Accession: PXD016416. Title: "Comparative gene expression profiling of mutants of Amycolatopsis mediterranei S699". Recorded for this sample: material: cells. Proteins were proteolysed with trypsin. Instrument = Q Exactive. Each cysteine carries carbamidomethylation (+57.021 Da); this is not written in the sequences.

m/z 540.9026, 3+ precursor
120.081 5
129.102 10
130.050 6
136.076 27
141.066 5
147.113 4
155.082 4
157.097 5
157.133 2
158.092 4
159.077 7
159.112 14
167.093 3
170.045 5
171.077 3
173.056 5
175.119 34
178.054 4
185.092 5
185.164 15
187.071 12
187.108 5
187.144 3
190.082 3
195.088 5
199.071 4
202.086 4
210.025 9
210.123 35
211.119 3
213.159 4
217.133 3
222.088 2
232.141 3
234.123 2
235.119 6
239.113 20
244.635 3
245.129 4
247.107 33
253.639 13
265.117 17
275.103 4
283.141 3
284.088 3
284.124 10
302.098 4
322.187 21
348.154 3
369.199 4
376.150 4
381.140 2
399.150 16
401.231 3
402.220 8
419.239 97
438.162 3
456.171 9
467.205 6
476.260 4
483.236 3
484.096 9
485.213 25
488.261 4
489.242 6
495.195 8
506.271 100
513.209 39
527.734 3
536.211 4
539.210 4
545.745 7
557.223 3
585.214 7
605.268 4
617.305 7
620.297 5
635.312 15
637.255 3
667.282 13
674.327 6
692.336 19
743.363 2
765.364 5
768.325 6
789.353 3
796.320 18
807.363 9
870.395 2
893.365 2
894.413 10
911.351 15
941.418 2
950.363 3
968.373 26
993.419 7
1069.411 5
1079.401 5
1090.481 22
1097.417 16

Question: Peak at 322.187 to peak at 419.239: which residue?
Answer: The spacing comes out at 97.052. That corresponds to proline (P), residue mass 97.053.

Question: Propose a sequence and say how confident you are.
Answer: EYTHPGEDGESPFR, 0.99

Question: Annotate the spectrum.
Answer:
y4	506.271
y3	419.239
b4-H2O	513.209
y3++	210.123
y1	175.119
immonium Y	136.076
b9-H2O	968.373
y10	1090.481
y2	322.187
int TH	239.113
y6	692.336
b7-H2O	796.320
a2	265.117
b10-H2O	1097.417
int PGED	399.150
b8-H2O	911.351
y5	635.312
y4++	253.639
b6-H2O	667.282
int GE	187.071
int PGE	284.124
y7	807.363
int PGEDG	456.171
y9	993.419
int GE-CO	159.077
y5-H2O	617.305
y10++	545.745
int PGEDGE	585.214
y4-NH3	489.242
y6-H2O	674.327
int HP	235.119
int SP-CO	157.097
immonium F	120.081
int DG	173.056
int SP	185.092
int PG	155.082
y1-NH3	158.092
b2-H2O	275.103
int GED	302.098
y4-NH3++	245.129
b3-H2O	376.150
y11-H2O++	605.268
y4-H2O	488.261
y7-H2O	789.353
int TH-CO	211.119
int GED-H2O	284.088
y4-H2O++	244.635
y3-H2O	401.231